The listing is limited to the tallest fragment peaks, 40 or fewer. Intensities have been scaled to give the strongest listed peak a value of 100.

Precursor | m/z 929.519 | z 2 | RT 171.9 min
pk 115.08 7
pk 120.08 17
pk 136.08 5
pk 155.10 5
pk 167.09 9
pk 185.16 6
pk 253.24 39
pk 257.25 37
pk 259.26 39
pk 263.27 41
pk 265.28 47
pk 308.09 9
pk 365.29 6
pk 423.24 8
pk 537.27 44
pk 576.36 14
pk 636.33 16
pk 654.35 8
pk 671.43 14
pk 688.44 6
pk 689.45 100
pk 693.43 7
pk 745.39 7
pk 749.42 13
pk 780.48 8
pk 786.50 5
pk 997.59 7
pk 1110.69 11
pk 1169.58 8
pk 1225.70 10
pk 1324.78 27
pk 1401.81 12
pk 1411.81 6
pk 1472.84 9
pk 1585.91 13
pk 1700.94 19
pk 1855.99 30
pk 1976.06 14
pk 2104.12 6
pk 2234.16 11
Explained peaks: {"y2": 308.09, "y10": 1169.58, "b3": 576.36, "b4": 689.45, "b5": 786.50, "b7": 997.59, "b9": 1225.70, "b10": 1324.78, "b4-H2O": 671.43, "int PPNIDV": 636.33}
Proposed sequence: [TMTpro]-ALSIPPNIDVLLC[Carbamidomethyl]E (very strong)
Mods: a TMTpro tag on the N-terminus and carbamidomethylation on C13 | Cleavages seen: 7 of 13 | Specificity: one end was not made by the enzyme | Stretches of unproven order: A1-S3, P6-N7, I8-D9, C13-E14

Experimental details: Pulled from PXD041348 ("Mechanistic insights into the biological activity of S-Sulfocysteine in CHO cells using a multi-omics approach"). The sample was prepared from Cricetulus griseus. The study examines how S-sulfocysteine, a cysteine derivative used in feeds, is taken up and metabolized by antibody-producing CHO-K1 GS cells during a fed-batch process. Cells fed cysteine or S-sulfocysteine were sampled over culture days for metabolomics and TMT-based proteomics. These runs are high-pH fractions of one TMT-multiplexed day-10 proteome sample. Proteolysis was carried out with trypsin. The measurements were made on timsTOF Pro.